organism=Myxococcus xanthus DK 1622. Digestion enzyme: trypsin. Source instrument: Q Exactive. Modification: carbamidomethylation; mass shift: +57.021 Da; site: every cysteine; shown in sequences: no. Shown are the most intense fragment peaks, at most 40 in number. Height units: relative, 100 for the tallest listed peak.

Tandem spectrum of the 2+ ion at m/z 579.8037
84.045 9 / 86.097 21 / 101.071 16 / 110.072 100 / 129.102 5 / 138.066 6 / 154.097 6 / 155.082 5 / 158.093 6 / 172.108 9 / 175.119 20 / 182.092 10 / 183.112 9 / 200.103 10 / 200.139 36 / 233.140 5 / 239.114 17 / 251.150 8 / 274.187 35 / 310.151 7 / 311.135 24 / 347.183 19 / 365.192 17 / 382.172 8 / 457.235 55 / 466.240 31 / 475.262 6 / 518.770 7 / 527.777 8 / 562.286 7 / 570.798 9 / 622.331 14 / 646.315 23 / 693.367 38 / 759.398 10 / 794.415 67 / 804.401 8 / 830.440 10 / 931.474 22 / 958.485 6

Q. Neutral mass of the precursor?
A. Mass (neutral) 1157.593 Da, computed as (m/z − 1.00728) × 2.

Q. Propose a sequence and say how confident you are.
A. NLHTAFTQAR
Assignment confidence: 0.99

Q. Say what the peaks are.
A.
84.045	imm(Q-NH3)
86.097	imm(L/I)
101.071	imm(Q)
110.072	imm(H)
158.093	y_1-NH3
172.108	QA-CO internal
175.119	y_1
200.103	QA internal
200.139	a_2
239.114	HT internal
251.150	LH internal
310.151	HTA internal
365.192	b_3
466.240	b_4
475.262	y_4
570.798	p-H2O^2
622.331	y_5
693.367	y_6
794.415	y_7
931.474	y_8

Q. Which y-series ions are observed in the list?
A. y1, y4, y5, y6, y7 and y8.

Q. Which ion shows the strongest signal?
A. The peak at m/z 110.072 comes from imm(H), that is, the immonium ion of histidine.

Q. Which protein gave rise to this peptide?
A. Glycine--tRNA ligase beta subunit (glyS, Q1D7R9), residues 620 to 629.

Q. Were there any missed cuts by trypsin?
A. Zero.